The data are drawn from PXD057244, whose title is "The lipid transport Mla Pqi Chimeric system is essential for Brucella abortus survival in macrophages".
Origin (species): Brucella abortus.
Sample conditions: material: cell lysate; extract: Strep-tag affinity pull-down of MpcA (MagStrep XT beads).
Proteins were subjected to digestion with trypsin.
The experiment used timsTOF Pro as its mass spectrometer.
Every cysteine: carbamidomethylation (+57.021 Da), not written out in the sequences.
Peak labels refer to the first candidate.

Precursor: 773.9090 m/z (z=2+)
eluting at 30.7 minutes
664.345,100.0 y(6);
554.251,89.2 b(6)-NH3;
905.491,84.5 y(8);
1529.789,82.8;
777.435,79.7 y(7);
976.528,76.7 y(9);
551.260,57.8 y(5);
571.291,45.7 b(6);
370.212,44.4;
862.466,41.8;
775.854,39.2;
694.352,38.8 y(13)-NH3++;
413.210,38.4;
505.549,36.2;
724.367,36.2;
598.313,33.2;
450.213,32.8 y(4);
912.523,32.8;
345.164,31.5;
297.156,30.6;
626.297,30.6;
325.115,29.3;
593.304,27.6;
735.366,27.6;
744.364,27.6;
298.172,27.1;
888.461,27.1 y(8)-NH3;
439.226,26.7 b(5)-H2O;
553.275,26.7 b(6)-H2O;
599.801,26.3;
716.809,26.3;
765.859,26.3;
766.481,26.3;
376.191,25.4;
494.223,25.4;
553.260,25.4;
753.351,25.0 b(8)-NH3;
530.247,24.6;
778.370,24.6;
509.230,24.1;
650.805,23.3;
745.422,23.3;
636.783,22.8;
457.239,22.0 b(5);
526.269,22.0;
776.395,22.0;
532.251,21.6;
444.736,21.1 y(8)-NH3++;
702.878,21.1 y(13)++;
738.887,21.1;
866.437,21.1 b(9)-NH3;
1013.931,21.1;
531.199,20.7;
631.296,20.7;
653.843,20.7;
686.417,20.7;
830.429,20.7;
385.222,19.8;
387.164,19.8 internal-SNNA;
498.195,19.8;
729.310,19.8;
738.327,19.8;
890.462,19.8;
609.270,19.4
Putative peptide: AALSNNAQIITM[+15.9949]GAR
Assignment confidence: 99%
PTMs: oxidation on M12; Elemental formula: C63H111N21O22S; Monoisotopic mass: 1545.7933 Da; Precursor mass error: +6.5 ppm; Bond coverage: 8 of 14; Organism: Brucella abortus; Measured neutral mass: 1545.803 Da; Stretches of unproven order: L3-N5, M12-R15